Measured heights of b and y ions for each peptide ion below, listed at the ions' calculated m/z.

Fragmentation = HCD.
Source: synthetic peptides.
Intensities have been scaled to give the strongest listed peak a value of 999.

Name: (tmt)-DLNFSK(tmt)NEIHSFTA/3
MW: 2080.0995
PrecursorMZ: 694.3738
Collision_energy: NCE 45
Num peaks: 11
191.103 160 y2
345.197 559 b1
458.281 270 b2
562.262 10 y5
572.324 529 b3
582.345 350 b6²⁺
639.366 539 b7²⁺
703.888 999 b8²⁺
719.393 130 b4
760.430 120 b9²⁺
806.425 70 b5

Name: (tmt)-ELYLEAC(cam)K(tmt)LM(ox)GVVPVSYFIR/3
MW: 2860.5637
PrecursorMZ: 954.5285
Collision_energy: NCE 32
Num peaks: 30
175.119 689 y1
288.203 90 y2
359.213 869 b1
435.271 60 y3
472.297 519 b2
598.335 80 y4
635.360 410 b3
685.367 110 y5
733.410 899 b8²⁺
748.444 300 b4
789.952 839 b9²⁺
863.470 350 b10²⁺
877.487 509 b5
881.488 999 y7
891.980 150 b11²⁺
941.515 519 b12²⁺
948.524 450 b6
957.531 100 y14²⁺
980.556 330 y8
991.049 639 b13²⁺
993.049 250 y15²⁺
1057.571 100 y16²⁺
1079.625 100 y9
1114.113 110 y17²⁺
1132.625 50 b16²⁺
1136.646 320 y10
1214.157 60 b17²⁺
1252.186 80 y19²⁺
1283.682 80 y11
1396.766 60 y12

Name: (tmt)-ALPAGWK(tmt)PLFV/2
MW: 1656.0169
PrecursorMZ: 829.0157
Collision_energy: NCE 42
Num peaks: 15
265.155 70 y2
301.207 999 b1
414.291 519 b2
475.292 30 y4
511.344 30 b3
582.381 70 b4
591.874 120 b7²⁺
639.403 120 b5
640.400 60 b8²⁺
696.942 30 b9²⁺
770.476 110 b10²⁺
825.482 60 b6
832.549 60 y5
1075.650 40 y7
1243.740 50 y9

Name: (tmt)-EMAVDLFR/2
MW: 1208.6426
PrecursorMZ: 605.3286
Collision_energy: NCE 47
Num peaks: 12
175.119 999 y1
322.187 140 y2
359.213 519 b1
435.271 759 y3
490.253 440 b2
550.298 70 y4
561.290 719 b3
660.359 150 b4
720.404 30 y6
775.386 879 b5
851.444 140 y7
888.470 40 b6

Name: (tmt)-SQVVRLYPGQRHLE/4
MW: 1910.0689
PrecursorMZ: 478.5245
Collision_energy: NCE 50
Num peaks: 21
148.060 300 y1
261.145 60 y2
317.202 290 b1
398.203 70 y3
400.253 999 b5²⁺
418.722 20 y7²⁺
445.261 699 b2
456.795 200 b6²⁺
538.327 200 b7²⁺
544.329 539 b3
554.305 30 y4
586.853 30 b8²⁺
615.364 140 b9²⁺
643.398 220 b4
679.393 90 b10²⁺
682.363 30 y5
733.915 20 y12²⁺
739.385 50 y6
799.499 20 b5
836.437 40 y7
1075.646 30 b7

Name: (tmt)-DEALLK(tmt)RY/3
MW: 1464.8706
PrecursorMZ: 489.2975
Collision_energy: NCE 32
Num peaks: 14
182.081 70 y1
338.182 50 y2
345.197 410 b1
348.224 40 y3²⁺
404.766 70 y4²⁺
461.308 70 y5²⁺
474.240 589 b2
496.826 859 y6²⁺
545.277 999 b3
561.348 949 y7²⁺
564.855 919 b6²⁺
658.361 769 b4
695.440 40 y3
771.445 80 b5

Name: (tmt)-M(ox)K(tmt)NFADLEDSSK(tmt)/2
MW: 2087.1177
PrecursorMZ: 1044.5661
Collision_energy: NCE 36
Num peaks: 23
376.276 250 y1
377.206 40 b1
463.308 170 y2
550.340 999 y3
591.323 30 b6²⁺
665.367 230 y4
734.464 30 b2
769.900 30 b9²⁺
794.409 100 y5
813.416 10 b10²⁺
856.467 150 y11²⁺
907.493 609 y6
995.575 30 b4
1022.520 140 y7
1066.612 20 b5
1093.557 170 y8
1181.639 110 b6
1240.626 90 y9
1354.669 100 y10
1423.766 20 b8
1538.792 60 b9
1711.927 30 y11
1712.857 30 b11

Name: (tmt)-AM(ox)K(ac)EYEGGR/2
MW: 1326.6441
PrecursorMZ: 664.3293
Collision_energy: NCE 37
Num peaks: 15
175.119 390 y1
232.140 70 y2
289.162 999 y3
301.207 450 b1
374.199 100 b4²⁺
418.204 100 y4
448.243 80 b2
581.268 470 y5
618.348 90 b3
710.310 150 y6
747.391 290 b4
880.416 280 y7
910.454 90 b5
1039.497 100 b6
1153.540 40 b8

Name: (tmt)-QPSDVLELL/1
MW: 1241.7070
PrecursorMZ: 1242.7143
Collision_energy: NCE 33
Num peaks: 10
245.186 10 y2
358.229 999 b1
455.282 50 b2
542.314 70 b3
657.341 939 b4
756.409 430 b5
869.493 340 b6
885.493 100 y8
998.536 579 b7
1111.620 240 b8

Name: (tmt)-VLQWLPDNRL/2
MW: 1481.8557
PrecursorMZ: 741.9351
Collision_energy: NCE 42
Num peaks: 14
288.203 60 y2
329.239 779 b1
402.246 999 y3
442.323 420 b2
517.273 20 y4
570.381 719 b3
614.326 180 y5
727.410 60 y6
756.461 280 b4
869.545 100 b5
913.489 50 y7
1041.548 100 y8
1081.624 40 b7
1154.632 80 y9

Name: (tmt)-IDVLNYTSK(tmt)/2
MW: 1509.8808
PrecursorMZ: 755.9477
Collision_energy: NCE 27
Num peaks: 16
343.254 480 b1
376.276 200 y1
458.281 999 b2
463.308 210 y2
557.350 390 b3
564.355 280 y3
670.434 340 b4
727.419 290 y4
784.477 230 b5
841.462 350 y5
947.540 120 b6
954.546 280 y6
1048.588 50 b7
1053.614 330 y7
1135.620 50 b8
1168.641 230 y8

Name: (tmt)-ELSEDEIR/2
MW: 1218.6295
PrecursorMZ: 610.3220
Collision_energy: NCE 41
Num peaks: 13
175.119 999 y1
288.203 500 y2
359.213 509 b1
417.246 579 y3
472.297 260 b2
532.273 160 y4
559.329 210 b3
661.315 30 y5
688.371 220 b4
748.347 130 y6
803.398 999 b5
861.431 240 y7
932.441 420 b6

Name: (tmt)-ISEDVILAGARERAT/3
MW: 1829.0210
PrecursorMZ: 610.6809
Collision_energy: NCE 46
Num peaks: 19
120.066 20 y1
343.254 170 b1
347.204 80 y3
380.707 10 y7²⁺
416.225 20 y8²⁺
430.286 80 b2
472.767 20 y9²⁺
476.246 40 y4
529.309 20 y10²⁺
559.329 120 b3
578.844 90 y11²⁺
636.357 10 y12²⁺
674.356 999 b4
744.394 60 y14²⁺
760.406 20 y7
773.424 330 b5
831.443 20 y8
886.508 80 b6
944.527 20 y9

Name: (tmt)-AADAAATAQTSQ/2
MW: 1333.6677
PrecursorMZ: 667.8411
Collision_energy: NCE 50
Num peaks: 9
147.076 310 y1
234.108 140 y2
301.207 220 b1
372.244 130 b2
487.271 999 b3
558.308 809 b4
629.346 709 b5
700.383 250 b6
801.430 40 b7